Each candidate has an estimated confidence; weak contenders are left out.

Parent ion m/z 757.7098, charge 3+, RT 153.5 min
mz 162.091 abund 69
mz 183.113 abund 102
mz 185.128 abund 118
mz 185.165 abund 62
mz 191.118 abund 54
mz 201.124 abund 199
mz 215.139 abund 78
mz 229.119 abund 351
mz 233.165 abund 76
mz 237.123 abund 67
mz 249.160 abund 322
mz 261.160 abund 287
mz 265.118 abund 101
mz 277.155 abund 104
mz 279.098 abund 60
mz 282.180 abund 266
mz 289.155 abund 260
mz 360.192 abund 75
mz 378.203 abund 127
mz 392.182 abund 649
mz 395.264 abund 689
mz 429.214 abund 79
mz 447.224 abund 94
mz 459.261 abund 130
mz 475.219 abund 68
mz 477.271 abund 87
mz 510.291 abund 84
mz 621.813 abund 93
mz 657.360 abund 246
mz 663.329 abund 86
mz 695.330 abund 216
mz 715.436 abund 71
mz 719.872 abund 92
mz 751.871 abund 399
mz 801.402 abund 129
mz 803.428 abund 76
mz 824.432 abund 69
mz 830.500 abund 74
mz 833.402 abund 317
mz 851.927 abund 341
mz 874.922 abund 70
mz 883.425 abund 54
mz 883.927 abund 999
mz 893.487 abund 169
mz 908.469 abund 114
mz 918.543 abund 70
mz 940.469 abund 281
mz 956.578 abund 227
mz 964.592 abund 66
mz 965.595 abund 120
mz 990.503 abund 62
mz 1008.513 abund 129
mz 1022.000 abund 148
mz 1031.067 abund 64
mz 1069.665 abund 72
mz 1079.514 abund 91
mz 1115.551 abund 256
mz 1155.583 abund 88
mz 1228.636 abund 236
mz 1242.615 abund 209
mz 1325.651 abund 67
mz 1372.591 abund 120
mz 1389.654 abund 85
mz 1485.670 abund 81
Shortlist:
#1 LDYITYLM(+15.99)SFDHVFDIPR(+10.01)	high, 99%
Precursor mass error: +5.2 ppm; Matched intensity: 72%; Bond coverage: 16 of 17; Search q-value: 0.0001; Taxon: Drosophila melanogaster; Observed mass: 2270.108 Da; Stretches of unproven order: H12-V13
Identified fragments: 883.927 (y(14)^2); 395.264 (y(3)); 392.182 (b(3)); 751.871 (y(12)^2); 229.119 (b(2)); 851.927 (y(14)-CH4SO^2); 249.160 (internal YI-CO); 833.402 (y(13)^2); 940.469 (y(15)^2); 282.180 (y(2)); 657.360 (y(5)); 695.330 (y(11)^2); 1242.615 (y(10)); 201.124 (a(2)); 893.487 (y(7)); 1022.000 (y(16)^2); 801.402 (y(13)-CH4SO^2); 1008.513 (y(8)); 378.203 (internal YIT); 185.128 (y(1)); 908.469 (y(15)-CH4SO^2); 277.155 (internal YI); 265.118 (internal TY); 621.813 (y(10)^2); 719.872 (y(12)-CH4SO^2); 1079.514 (y(17)^2); 1155.583 (y(9)); 663.329 (y(11)-CH4SO^2); 1389.654 (y(11)); 510.291 (y(4)); 215.139 (internal IT); 360.192 (internal YIT-H2O); 874.922 (y(14)-H2O^2); 1325.651 (y(11)-CH4SO); 237.123 (internal TY-CO); 990.503 (y(8)-H2O); 279.098 (internal DY)

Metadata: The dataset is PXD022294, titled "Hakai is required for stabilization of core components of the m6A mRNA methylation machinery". The sample derives from Drosophila melanogaster. Sample details: strain: S2R+; material: cells; silac mix: Hakai knockdown (heavy) vs lacZ control knockdown (light), forward. Digested with trypsin. Which instrument and fragmentation? Q Exactive Plus and HCD.